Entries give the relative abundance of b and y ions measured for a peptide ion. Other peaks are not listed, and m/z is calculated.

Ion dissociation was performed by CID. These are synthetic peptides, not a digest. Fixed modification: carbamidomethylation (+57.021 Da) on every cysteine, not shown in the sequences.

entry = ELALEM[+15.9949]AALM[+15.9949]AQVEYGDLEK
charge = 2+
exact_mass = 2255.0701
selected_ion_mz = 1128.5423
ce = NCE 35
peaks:
mz=1298.593 int=100 "y11"
mz=853.394 int=87 "y7"
mz=1151.558 int=86 "y10"
mz=1411.677 int=79 "y12"
mz=952.462 int=58 "y8"
mz=724.351 int=53 "y6"
mz=1482.714 int=47 "y13"
mz=1403.691 int=46 "b13"
mz=1105.527 int=44 "b10"
mz=1080.521 int=41 "y9"
mz=958.491 int=37 "b9"
mz=561.288 int=35 "y5"
mz=845.407 int=32 "b8"
mz=1304.622 int=28 "b12"
mz=1532.734 int=28 "b14"
mz=1553.752 int=26 "y14"
mz=971.960 int=23 "y17^2"
mz=1176.564 int=22 "b11"
mz=1064.021 int=21 "y19^2"
mz=1700.787 int=19 "y15"
mz=1007.479 int=17 "y18^2"
mz=1695.797 int=17 "b15"
mz=774.370 int=16 "b7"
mz=915.418 int=12 "y16^2"
mz=389.239 int=9 "y3"
mz=850.897 int=9 "y15^2"
mz=1752.818 int=8 "b16"
mz=1829.830 int=8 "y16"
mz=504.266 int=7 "y4"
mz=703.333 int=7 "b6"
mz=556.298 int=5 "b5"
mz=1867.845 int=5 "b17"
mz=1980.929 int=4 "b18"
mz=777.379 int=3 "y14^2"
mz=706.342 int=2 "y12^2"
mz=427.255 int=1 "b4"
mz=649.800 int=1 "y11^2"

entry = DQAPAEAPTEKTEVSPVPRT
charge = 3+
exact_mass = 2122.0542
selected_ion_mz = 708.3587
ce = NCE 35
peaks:
mz=904.973 int=100 "y17^2"
mz=940.492 int=58 "y18^2"
mz=756.407 int=19 "y14^2"
mz=569.341 int=18 "y5"
mz=777.868 int=18 "b15^2"
mz=656.373 int=17 "y6"
mz=684.818 int=16 "b13^2"
mz=720.888 int=14 "y13^2"
mz=315.130 int=13 "b3"
mz=755.441 int=13 "y7"
mz=244.093 int=10 "b2"
mz=734.352 int=8 "b14^2"
mz=856.447 int=6 "y16^2"
mz=612.262 int=5 "b6"
mz=683.299 int=5 "b7"
mz=820.928 int=4 "y15^2"
mz=875.928 int=4 "b17^2"
mz=373.219 int=3 "y3"
mz=557.317 int=3 "y10^2"
mz=884.484 int=3 "y8"
mz=1138.537 int=3 "b11"
mz=621.838 int=1 "y11^2"
mz=672.362 int=1 "y12^2"

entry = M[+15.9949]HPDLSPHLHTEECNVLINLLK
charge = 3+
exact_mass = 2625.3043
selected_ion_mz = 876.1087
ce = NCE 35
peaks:
mz=1171.612 int=100 "y20^2"
mz=957.417 int=10 "b16^2"
mz=848.459 int=9 "y14^2"
mz=1065.572 int=9 "y18^2"
mz=1184.065 int=9 "b20^2"
mz=1044.493 int=8 "b9"
mz=965.514 int=7 "y16^2"
mz=1013.959 int=7 "b17^2"
mz=1070.501 int=7 "b18^2"
mz=791.917 int=5 "y13^2"
mz=1127.523 int=5 "b19^2"
mz=1445.767 int=5 "y12"
mz=285.102 int=4 "b2"
mz=770.846 int=4 "b13^2"
mz=812.560 int=4 "y7"
mz=1240.607 int=4 "b21^2"
mz=487.324 int=3 "y4"
mz=697.297 int=3 "b6"
mz=706.325 int=3 "b12^2"
mz=713.492 int=3 "y6"
mz=907.883 int=3 "b15^2"
mz=931.409 int=3 "b8"
mz=1086.634 int=3 "y9"
mz=1215.677 int=3 "y10"
mz=1344.719 int=3 "y11"
mz=497.181 int=2 "b4"
mz=591.280 int=2 "b10^2"
mz=600.408 int=2 "y5"
mz=610.265 int=2 "b5"
mz=850.861 int=2 "b14^2"
mz=916.988 int=2 "y15^2"
mz=926.603 int=2 "y8"
mz=1009.030 int=2 "y17^2"
mz=1123.086 int=2 "y19^2"
mz=1582.826 int=2 "y13"
mz=466.208 int=1 "b8^2"
mz=641.803 int=1 "b11^2"

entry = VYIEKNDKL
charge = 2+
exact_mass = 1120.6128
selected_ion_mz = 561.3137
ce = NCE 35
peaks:
mz=859.488 int=100 "y7"
mz=505.266 int=66 "b4"
mz=263.139 int=65 "b2"
mz=511.779 int=65 "y8^2"
mz=430.248 int=61 "y7^2"
mz=746.404 int=50 "y6"
mz=617.362 int=28 "y5"
mz=495.766 int=25 "b8^2"
mz=862.430 int=22 "b7"
mz=747.404 int=19 "b6"
mz=489.267 int=14 "y4"
mz=376.223 int=12 "b3"
mz=260.197 int=10 "y2"
mz=1022.552 int=5 "y8"
mz=990.525 int=4 "b8"
mz=373.706 int=3 "y6^2"
mz=375.224 int=3 "y3"
mz=633.361 int=3 "b5"

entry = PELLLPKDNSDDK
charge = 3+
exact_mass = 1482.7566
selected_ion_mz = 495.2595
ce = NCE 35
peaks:
mz=262.140 int=100 "y2"
mz=629.338 int=90 "y11^2"
mz=611.819 int=88 "b11^2"
mz=693.269 int=75 "y6"
mz=227.103 int=63 "b2"
mz=459.712 int=62 "y8^2"
mz=566.355 int=46 "b5"
mz=340.187 int=42 "b3"
mz=453.271 int=41 "b4"
mz=918.416 int=31 "y8"
mz=572.796 int=24 "y10^2"
mz=516.254 int=22 "y9^2"
mz=669.333 int=19 "b12^2"
mz=578.242 int=12 "y5"
mz=147.113 int=6 "y1"
mz=663.408 int=5 "b6"
mz=821.364 int=5 "y7"
mz=464.199 int=3 "y4"
mz=1031.500 int=3 "y9"
mz=377.167 int=2 "y3"
mz=411.185 int=2 "y7^2"
mz=510.790 int=2 "b9^2"
mz=791.503 int=2 "b7"

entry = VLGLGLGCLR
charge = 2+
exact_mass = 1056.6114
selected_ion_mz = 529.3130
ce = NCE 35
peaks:
mz=675.361 int=100 "y6"
mz=845.466 int=86 "y8"
mz=505.255 int=64 "y4"
mz=553.371 int=27 "b6"
mz=618.339 int=24 "y5"
mz=270.181 int=21 "b3"
mz=423.237 int=21 "y8^2"
mz=383.265 int=19 "b4"
mz=213.160 int=17 "b2"
mz=479.779 int=16 "y9^2"
mz=440.287 int=12 "b5"
mz=788.445 int=10 "y7"
mz=448.234 int=8 "y3"
mz=338.184 int=4 "y6^2"
mz=883.507 int=4 "b9"
mz=175.119 int=3 "y1"
mz=288.203 int=3 "y2"
mz=610.392 int=3 "b7"
mz=770.423 int=2 "b8"
mz=958.550 int=2 "y9"

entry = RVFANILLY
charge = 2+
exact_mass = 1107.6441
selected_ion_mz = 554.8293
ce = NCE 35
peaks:
mz=464.292 int=100 "b8^2"
mz=814.493 int=42 "b7"
mz=408.249 int=41 "y3"
mz=927.577 int=24 "b8"
mz=295.165 int=14 "y2"
mz=701.409 int=11 "b6"
mz=182.081 int=7 "y1"
mz=351.208 int=3 "b6^2"
mz=588.325 int=2 "b5"

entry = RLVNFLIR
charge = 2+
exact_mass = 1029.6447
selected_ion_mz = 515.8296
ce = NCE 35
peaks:
mz=856.540 int=100 "b7"
mz=743.456 int=93 "b6"
mz=874.551 int=63 "y7"
mz=630.372 int=57 "b5"
mz=761.467 int=49 "y6"
mz=175.119 int=44 "y1"
mz=483.304 int=24 "b4"
mz=662.398 int=23 "y5"
mz=548.355 int=11 "y4"
mz=315.690 int=9 "b5^2"
mz=401.287 int=9 "y3"
mz=369.261 int=8 "b3"
mz=288.203 int=6 "y2"
mz=437.779 int=6 "y7^2"
mz=372.232 int=5 "b6^2"
mz=428.774 int=4 "b7^2"
mz=242.156 int=3 "b4^2"
mz=270.192 int=3 "b2"
mz=274.681 int=3 "y4^2"
mz=331.703 int=2 "y5^2"
mz=381.237 int=2 "y6^2"

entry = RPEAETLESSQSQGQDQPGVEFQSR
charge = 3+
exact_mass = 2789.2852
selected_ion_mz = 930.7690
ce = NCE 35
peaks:
mz=919.463 int=100 "y8"
mz=666.321 int=47 "y5"
mz=1062.993 int=45 "b20^2"
mz=1127.515 int=27 "b21^2"
mz=537.278 int=19 "y4"
mz=872.393 int=19 "b16^2"
mz=1053.988 int=18 "y19^2"
mz=460.235 int=15 "y8^2"
mz=814.879 int=14 "b15^2"
mz=1162.549 int=14 "y10"
mz=1265.078 int=14 "b23^2"
mz=781.863 int=12 "y14^2"
mz=797.415 int=12 "b7"
mz=1201.049 int=12 "b22^2"
mz=722.339 int=9 "b13^2"
mz=822.410 int=9 "y7"
mz=1047.522 int=9 "y9"
mz=1228.580 int=9 "b11"
mz=1347.629 int=9 "y12"
mz=674.318 int=8 "y12^2"
mz=1013.490 int=8 "b9"
mz=738.347 int=7 "y13^2"
mz=845.893 int=7 "y15^2"
mz=1443.671 int=7 "b13"
mz=390.210 int=5 "y3"
mz=658.310 int=5 "b12^2"
mz=765.389 int=5 "y6"
mz=889.409 int=5 "y16^2"
mz=1100.522 int=5 "b10"
mz=684.331 int=4 "b6"
mz=750.850 int=4 "b14^2"
mz=1308.594 int=4 "b24^2"
mz=1315.612 int=4 "b12"
mz=1871.837 int=4 "b17"
mz=583.283 int=3 "b5"
mz=645.807 int=3 "y11^2"
mz=984.948 int=3 "b18^2"
mz=997.446 int=3 "y18^2"
mz=1290.607 int=3 "y11"
mz=614.794 int=1 "b11^2"
mz=936.422 int=1 "b17^2"
mz=1104.512 int=1 "y20^2"
mz=1500.693 int=1 "b14"
mz=1562.719 int=1 "y14"

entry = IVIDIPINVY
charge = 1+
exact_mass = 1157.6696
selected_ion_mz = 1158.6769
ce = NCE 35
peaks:
mz=977.603 int=100 "b9"
mz=605.329 int=92 "y5"
mz=718.413 int=8 "y6"
mz=878.535 int=8 "b8"
mz=554.355 int=7 "b5"
mz=441.271 int=6 "b4"
mz=651.408 int=6 "b6"
mz=764.492 int=4 "b7"
mz=833.440 int=3 "y7"
mz=946.524 int=3 "y8"
mz=395.193 int=2 "y3"

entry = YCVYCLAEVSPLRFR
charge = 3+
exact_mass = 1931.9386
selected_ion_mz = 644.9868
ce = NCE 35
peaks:
mz=805.430 int=100 "y13^2"
mz=755.895 int=55 "y12^2"
mz=806.387 int=27 "b13^2"
mz=885.445 int=12 "y14^2"
mz=324.101 int=11 "b2"
mz=674.364 int=10 "y11^2"
mz=423.170 int=5 "b3"
mz=437.767 int=2 "y7^2"
mz=537.806 int=2 "y9^2"
mz=594.348 int=2 "y10^2"
mz=296.190 int=1 "y4^2"
mz=502.288 int=1 "y8^2"

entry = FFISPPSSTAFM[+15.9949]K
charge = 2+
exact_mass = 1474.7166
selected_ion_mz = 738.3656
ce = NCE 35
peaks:
mz=981.471 int=100 "y9"
mz=1068.503 int=53 "y10"
mz=295.144 int=25 "b2"
mz=495.260 int=25 "b4"
mz=491.239 int=23 "y9^2"
mz=1181.587 int=12 "y11"
mz=408.228 int=11 "b3"
mz=884.418 int=11 "y8"
mz=534.755 int=8 "y10^2"
mz=1182.583 int=7 "b11"
mz=613.301 int=6 "y5"
mz=664.831 int=6 "y12^2"
mz=700.333 int=6 "y6"
mz=863.430 int=5 "b8"
mz=512.254 int=4 "y4"
mz=592.313 int=4 "b5"
mz=1035.515 int=4 "b10"
mz=689.366 int=3 "b6"
mz=787.365 int=3 "y7"
mz=964.477 int=3 "b9"
mz=1329.618 int=3 "b12"
mz=294.148 int=2 "y2"
mz=441.217 int=2 "y3"
mz=776.398 int=2 "b7"
mz=1328.656 int=2 "y12"

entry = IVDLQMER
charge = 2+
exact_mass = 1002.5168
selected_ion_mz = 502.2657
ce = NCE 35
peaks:
mz=791.372 int=100 "y6"
mz=213.160 int=19 "b2"
mz=563.261 int=15 "y4"
mz=676.345 int=12 "y5"
mz=435.202 int=11 "y3"
mz=328.187 int=10 "b3"
mz=441.271 int=6 "b4"
mz=445.724 int=5 "y7^2"
mz=569.329 int=5 "b5"
mz=890.440 int=5 "y7"
mz=175.119 int=4 "y1"
mz=304.162 int=4 "y2"
mz=700.370 int=4 "b6"
mz=829.412 int=3 "b7"
mz=396.189 int=2 "y6^2"